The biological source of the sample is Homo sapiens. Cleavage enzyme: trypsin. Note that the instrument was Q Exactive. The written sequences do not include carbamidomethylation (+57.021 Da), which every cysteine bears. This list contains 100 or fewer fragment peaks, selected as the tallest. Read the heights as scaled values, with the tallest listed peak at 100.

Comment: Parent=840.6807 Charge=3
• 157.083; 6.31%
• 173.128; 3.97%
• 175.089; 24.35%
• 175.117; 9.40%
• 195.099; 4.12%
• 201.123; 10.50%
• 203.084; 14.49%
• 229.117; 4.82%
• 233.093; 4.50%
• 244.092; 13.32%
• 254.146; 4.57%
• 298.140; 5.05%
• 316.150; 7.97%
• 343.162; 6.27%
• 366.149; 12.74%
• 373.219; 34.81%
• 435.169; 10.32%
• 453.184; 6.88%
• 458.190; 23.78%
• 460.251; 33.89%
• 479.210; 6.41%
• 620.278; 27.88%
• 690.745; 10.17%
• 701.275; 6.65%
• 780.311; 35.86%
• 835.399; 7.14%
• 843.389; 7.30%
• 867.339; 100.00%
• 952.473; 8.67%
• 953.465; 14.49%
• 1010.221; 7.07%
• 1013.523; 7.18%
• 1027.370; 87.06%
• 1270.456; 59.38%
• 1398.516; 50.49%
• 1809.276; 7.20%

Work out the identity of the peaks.
- y1, 175.12
- y3, 373.22
- y4, 460.25
- y5, 620.28
- y6, 780.31
- y7, 867.34
- y8, 1027.37
- y10, 1270.46
- y11, 1398.52
- b2, 203.08
- b3, 366.15
- b4, 453.18
- b4-H2O, 435.17
- a2, 175.09
- int(SI-CO), 173.13
- int(SI), 201.12
- int(ID), 229.12
- int(QD), 244.09
- int(SID-H2O), 298.14
- int(SID), 316.15
- int(DIN), 343.16
- int(DIND), 458.19
- int(YSID), 479.21

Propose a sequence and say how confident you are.
AMYSIDINDVQDQCSCCSPTR
Conf.: 99%

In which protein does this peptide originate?
von Willebrand factor (VWF, P04275), residues 2758 to 2778.